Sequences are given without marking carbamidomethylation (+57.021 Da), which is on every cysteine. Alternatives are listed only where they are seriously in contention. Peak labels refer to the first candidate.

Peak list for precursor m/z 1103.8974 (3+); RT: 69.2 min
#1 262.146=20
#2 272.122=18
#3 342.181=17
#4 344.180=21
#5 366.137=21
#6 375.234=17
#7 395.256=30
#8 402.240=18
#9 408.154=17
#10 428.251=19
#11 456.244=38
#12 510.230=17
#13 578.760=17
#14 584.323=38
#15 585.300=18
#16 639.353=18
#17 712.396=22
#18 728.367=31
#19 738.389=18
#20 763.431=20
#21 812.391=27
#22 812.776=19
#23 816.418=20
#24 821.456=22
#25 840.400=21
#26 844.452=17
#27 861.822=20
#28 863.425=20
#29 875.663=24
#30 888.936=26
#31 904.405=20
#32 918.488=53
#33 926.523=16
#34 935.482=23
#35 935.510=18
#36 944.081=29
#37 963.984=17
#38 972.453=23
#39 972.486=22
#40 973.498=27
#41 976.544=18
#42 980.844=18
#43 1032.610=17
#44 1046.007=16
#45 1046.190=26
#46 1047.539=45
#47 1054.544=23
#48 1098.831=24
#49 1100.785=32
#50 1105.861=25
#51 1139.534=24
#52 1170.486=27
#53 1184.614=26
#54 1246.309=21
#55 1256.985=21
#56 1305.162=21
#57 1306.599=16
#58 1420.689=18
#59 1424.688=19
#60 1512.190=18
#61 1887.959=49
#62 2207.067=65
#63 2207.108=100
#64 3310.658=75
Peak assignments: y8 (918.488), y9 (1047.539), b4 (456.244), y15++ (812.391), b8 (973.498), b9-H2O (1054.544), y2 (262.146), a4 (428.251), y7++ (402.240), y3 (375.234)
Likeliest peptide: ELNVPFCIVDATILTEAGYVGEDVESILSR (0.90)
Modifications: only the fixed ones | Chemical formula: C146H233N35O50S | Calculated monoisotopic mass: 3308.6486 Da | Explained intensity: 17% | Cleavages seen: 8 of 29 | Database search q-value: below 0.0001 | From protein: ATP-dependent Clp protease ATP-binding subunit ClpX (clpX, A0A3M7TB97) | Protein positions: 129-158 | Organism: Chryseobacterium nematophagum | Precursor neutral mass: 3308.670 Da

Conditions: organism=Chryseobacterium nematophagum. Recorded for this sample: material: culture supernatant (secreted proteins); time: overnight culture; extract: TCA precipitation. Proteolytic enzyme: trypsin. Measured on timsTOF HT.